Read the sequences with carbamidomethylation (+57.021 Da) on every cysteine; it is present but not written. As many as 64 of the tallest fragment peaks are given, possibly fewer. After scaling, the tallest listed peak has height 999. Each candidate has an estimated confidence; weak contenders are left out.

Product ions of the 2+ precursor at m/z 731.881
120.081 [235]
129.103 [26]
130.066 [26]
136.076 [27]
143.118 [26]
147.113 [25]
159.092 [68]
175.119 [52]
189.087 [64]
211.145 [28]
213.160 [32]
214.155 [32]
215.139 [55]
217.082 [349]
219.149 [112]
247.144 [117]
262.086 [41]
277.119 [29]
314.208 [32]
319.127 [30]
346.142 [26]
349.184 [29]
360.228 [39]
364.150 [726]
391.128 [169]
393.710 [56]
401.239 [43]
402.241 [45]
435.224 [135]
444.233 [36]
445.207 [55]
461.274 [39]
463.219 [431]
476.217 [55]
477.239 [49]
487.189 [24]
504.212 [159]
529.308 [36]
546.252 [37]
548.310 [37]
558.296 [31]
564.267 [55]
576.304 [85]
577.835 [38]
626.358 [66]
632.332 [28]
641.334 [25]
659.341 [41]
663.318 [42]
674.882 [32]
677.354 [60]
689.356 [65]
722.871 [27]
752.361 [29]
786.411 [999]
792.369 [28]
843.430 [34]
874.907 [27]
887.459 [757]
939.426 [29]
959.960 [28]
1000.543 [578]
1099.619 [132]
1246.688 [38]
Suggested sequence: SEFVITPGSEQIR (99%)
Modifications: none
Elemental formula: C64H103N17O22
Matched intensity: 80%
Cleavages seen: 8 of 12
Protein match: Aconitate hydratase, mitochondrial (WBGene00097679, A0A454XLQ6)
Residues: 408-420
Protein's organism: Pristionchus pacificus
Precursor neutral mass: 1461.747 Da
Residues whose order the peaks leave open: S1-E2, S9-I12
Interpreted peaks:
- y1, 175.119
- y5, 632.332
- y6, 689.356
- y7, 786.411
- y7^2, 393.710
- y8, 887.459
- y8^2, 444.233
- y9, 1000.543
- y10, 1099.619
- y11, 1246.688
- b2, 217.082
- b3, 364.150
- b4, 463.219
- b5, 576.304
- b6, 677.354
- y8-H2O^2, 435.224
- b3-H2O, 346.142
- b4-H2O, 445.207
- b5-H2O, 558.296
- b6-H2O, 659.341
- a2, 189.087
- a5, 548.310
- precursor-H2O^2, 722.871
- internal VI, 213.160
- internal IT, 215.139
- internal FV-CO, 219.149
- internal FV, 247.144
- internal EF, 277.119
- internal VIT, 314.208
- internal FVI, 360.228
- internal FVIT, 461.274
- immonium F, 120.081

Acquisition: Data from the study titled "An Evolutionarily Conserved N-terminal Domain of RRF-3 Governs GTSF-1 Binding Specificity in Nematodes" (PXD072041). Species listed for the study: Caenorhabditis briggsae and Pristionchus pacificus. The study tests whether the nematode GTSF-1 binds the RNA-dependent RNA polymerase RRF-3, rather than PIWI, across nematode species, and maps the binding domain. Immunoprecipitation with mass spectrometry of GTSF-1 from gravid adult lysates of C. briggsae and P. pacificus was compared with rabbit IgG control pull-downs or gtsf-1 deletion animals, with 4 biological replicates. Recorded for this sample: material: whole animals (gravid adults); genotype: wild type; treatment: IgG control (rabbit IgG); time: adult; extract: immunoprecipitation. Digestion: trypsin. These are HCD spectra acquired on Q Exactive Plus.